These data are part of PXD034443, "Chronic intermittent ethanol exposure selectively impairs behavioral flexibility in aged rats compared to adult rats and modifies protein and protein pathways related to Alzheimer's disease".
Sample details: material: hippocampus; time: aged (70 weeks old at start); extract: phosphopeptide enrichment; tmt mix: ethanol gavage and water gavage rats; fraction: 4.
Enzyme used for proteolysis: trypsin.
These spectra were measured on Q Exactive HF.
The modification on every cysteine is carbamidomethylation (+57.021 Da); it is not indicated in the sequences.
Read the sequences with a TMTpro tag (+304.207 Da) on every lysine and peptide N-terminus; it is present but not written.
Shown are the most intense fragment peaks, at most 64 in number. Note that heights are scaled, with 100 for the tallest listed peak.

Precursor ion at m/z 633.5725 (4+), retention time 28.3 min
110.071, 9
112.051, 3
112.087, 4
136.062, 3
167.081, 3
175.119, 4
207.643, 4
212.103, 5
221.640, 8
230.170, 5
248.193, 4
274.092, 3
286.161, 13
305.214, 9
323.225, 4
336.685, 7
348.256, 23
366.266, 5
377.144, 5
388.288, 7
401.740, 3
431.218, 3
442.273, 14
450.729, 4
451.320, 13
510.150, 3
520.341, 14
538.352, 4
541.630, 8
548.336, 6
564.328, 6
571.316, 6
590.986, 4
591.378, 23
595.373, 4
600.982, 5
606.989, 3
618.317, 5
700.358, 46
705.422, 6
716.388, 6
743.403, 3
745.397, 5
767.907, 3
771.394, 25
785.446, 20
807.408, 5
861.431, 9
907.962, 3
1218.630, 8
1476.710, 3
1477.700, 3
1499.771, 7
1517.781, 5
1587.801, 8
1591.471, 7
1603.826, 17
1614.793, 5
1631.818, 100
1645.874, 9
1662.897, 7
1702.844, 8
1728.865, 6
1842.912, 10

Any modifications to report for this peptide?
Yes. Modification entry: phosphorylation on S16.

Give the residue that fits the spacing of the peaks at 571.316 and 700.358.
Difference 129.042, in line with glutamate (E) (residue mass 129.043).

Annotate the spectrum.
451.320 is y1 +K, 618.317 is y2 +S(+79.97), 450.729 is y5++ +PNA, 442.273 is b1 +H, 221.640 is b1++, 571.316 is b2 +E, 286.161 is b2++, 700.358 is b3 +E, 771.394 is b4 +A, 1218.630 is b8, 1517.781 is b11 +PTT, 1631.818 is b12 +N, 1728.865 is b13 +P, 1842.912 is b14 +N, 520.341 is y2-H3PO4, 591.378 is y3-H3PO4, 705.422 is y4-H3PO4, 401.740 is y5-H3PO4++, 1662.897 is y13-H3PO4, 1499.771 is b11-H2O, 1614.793 is b12-NH3, 807.408 is b12-H2O++, 743.403 is a4, 1603.826 is a12, 212.103 is NP internal, 110.071 is immonium H, 112.087 is immonium R-NH3, 305.214 is cleaved tag

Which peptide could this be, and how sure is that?
HEEAPGHRPTTNPNAS(+79.97)K (99%)

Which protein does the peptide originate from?
Cysteine and glycine-rich protein 1 (Csrp1, P47875), residues 92 to 108.

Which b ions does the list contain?
b1, b2, b3, b4, b8, b11, b12, b13 and b14.